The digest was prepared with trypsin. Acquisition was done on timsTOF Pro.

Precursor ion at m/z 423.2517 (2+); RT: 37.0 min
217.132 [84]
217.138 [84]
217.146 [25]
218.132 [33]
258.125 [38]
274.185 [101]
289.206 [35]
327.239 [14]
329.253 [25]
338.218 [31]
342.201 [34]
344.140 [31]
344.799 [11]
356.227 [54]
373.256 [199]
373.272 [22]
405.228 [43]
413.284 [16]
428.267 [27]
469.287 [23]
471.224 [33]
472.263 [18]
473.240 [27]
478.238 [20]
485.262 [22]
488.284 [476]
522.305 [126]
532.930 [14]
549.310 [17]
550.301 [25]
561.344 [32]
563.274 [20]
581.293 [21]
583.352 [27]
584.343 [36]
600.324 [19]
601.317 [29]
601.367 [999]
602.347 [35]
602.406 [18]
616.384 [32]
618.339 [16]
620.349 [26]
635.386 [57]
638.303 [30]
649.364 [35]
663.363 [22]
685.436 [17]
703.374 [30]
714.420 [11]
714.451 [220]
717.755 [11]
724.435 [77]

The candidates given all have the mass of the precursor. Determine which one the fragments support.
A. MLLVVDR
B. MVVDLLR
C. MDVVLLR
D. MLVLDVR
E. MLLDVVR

It is E, MLLDVVR.

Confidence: 0.99
Matched peaks: 274.185 y2 +VR; 373.256 y3 +V; 488.284 y4 +D; 601.367 y5 +L; 714.451 y6 +L; 473.240 b4; 356.227 y3-NH3; 583.352 y5-H2O; 584.343 y5-NH3; 217.138 a2; 342.201 internal LLD